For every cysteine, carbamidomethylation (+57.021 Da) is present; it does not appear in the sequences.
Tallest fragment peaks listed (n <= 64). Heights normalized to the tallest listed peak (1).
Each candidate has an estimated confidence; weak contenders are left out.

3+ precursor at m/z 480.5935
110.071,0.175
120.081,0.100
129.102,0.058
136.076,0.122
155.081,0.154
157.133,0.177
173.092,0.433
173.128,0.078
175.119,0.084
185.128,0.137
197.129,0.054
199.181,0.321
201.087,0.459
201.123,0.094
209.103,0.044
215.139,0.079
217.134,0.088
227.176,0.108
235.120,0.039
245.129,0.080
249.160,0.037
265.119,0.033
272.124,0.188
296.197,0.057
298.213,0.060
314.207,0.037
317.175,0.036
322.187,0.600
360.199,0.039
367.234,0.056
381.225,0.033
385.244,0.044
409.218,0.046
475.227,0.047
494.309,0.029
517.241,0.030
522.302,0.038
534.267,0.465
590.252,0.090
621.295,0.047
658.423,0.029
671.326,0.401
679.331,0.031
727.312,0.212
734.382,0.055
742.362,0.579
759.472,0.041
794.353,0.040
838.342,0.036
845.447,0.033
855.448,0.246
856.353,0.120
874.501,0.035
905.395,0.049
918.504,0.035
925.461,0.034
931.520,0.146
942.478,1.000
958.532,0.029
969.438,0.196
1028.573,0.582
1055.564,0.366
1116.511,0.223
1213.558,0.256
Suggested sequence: AEALISIAHPDFR
Confidence in the match: 0.99
Lower-ranked matches: n/a
Modified residues: none | Molecular formula: C65H102N18O19 | Mass error: +1.3 ppm | Share of listed intensity explained: 66% | Backbone bonds with an ion: 10 of 12 | Precursor neutral mass: 1438.759 Da
Peak identities:
110.071,0.175 (immonium H)
120.081,0.100 (immonium F)
129.102,0.058 (?)
136.076,0.122 (?)
155.081,0.154 (?)
157.133,0.177 (internal-AL-CO)
173.092,0.433 (a2+)
173.128,0.078 (internal-IS-CO)
175.119,0.084 (y1+)
185.128,0.137 (internal-AL)
197.129,0.054 (?)
199.181,0.321 (internal-LI-CO)
201.087,0.459 (b2+)
201.123,0.094 (internal-IS)
209.103,0.044 (internal-AH)
215.139,0.079 (?)
217.134,0.088 (?)
227.176,0.108 (internal-LI)
235.120,0.039 (internal-HP)
245.129,0.080 (?)
249.160,0.037 (?)
265.119,0.033 (?)
272.124,0.188 (b3+)
296.197,0.057 (internal-LIS-H2O)
298.213,0.060 (internal-ALI)
314.207,0.037 (internal-LIS)
317.175,0.036 (?)
322.187,0.600 (y2+)
360.199,0.039 (?)
367.234,0.056 (?)
381.225,0.033 (?)
385.244,0.044 (internal-ALIS)
409.218,0.046 (internal-SIAH)
475.227,0.047 (?)
494.309,0.029 (?)
517.241,0.030 (y4-NH3+)
522.302,0.038 (?)
534.267,0.465 (y4+)
590.252,0.090 (?)
621.295,0.047 (?)
658.423,0.029 (?)
671.326,0.401 (y5+)
679.331,0.031 (?)
727.312,0.212 (?)
734.382,0.055 (?)
742.362,0.579 (y6+)
759.472,0.041 (?)
794.353,0.040 (?)
838.342,0.036 (?)
845.447,0.033 (?)
855.448,0.246 (y7+)
856.353,0.120 (?)
874.501,0.035 (?)
905.395,0.049 (?)
918.504,0.035 (?)
925.461,0.034 (y8-NH3+)
931.520,0.146 (?)
942.478,1.000 (y8+)
958.532,0.029 (?)
969.438,0.196 (?)
1028.573,0.582 (?)
1055.564,0.366 (y9+)
1116.511,0.223 (?)
1213.558,0.256 (?)

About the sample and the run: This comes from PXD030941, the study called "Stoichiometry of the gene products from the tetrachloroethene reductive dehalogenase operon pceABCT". Protease for the digest: trypsin. Spectra were acquired on Orbitrap Exploris 480.